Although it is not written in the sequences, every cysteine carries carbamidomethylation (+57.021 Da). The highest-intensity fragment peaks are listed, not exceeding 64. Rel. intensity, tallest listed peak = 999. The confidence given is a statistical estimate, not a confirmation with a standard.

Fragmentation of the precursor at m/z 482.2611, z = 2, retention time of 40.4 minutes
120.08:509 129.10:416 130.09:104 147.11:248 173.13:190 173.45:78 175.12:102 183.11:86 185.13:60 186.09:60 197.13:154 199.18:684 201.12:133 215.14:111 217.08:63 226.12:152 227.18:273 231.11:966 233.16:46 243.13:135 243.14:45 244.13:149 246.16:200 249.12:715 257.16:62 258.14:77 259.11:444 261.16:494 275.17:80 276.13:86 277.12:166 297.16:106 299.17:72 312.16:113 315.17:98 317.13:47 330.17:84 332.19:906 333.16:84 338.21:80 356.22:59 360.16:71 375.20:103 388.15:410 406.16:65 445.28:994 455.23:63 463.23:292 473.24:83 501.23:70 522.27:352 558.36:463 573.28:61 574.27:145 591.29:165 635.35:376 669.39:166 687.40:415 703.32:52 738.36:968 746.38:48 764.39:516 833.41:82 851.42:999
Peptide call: EFEIIANK
Estimated confidence: 0.99
Modified residues: none | Theoretical neutral mass: 962.5073 Da | Cleavages seen: 6 of 7 | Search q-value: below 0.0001
Fragment matches: 147.11 y1, 261.16 y2, 332.19 y3, 445.28 y4, 558.36 y5, 687.40 y6, 277.12 b2, 406.16 b3, 129.10 y1-H2O, 130.09 y1-NH3, 243.14 y2-H2O, 244.13 y2-NH3, 315.17 y3-NH3, 669.39 y6-H2O, 259.11 b2-H2O, 388.15 b3-H2O, 501.23 b4-H2O, 249.12 a2, 185.13 int(IA), 199.18 int(II-CO), 215.14 int(EI-CO), 227.18 int(II), 243.13 int(EI), 299.17 int(IAN), 338.21 int(EII-H2O), 356.22 int(EII), 120.08 immonium F
Another precursor seems to contribute: ISELFEAR/2 at m/z 482.76, with 175.12 y1, 201.12 b2, 246.16 y2, 330.17 b3, 375.20 y3, 522.27 y4, 635.35 y5, 764.39 y6, 851.42 y7

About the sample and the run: The study covers Sulfurospirillum multivorans and Sulfurospirillum cavolei NBRC 109482. Sample conditions: material: cells; extract: crude extract, short SDS gel cleanup. The proteins were cleaved with trypsin. MS2 spectra: HCD, acquired on Orbitrap Fusion.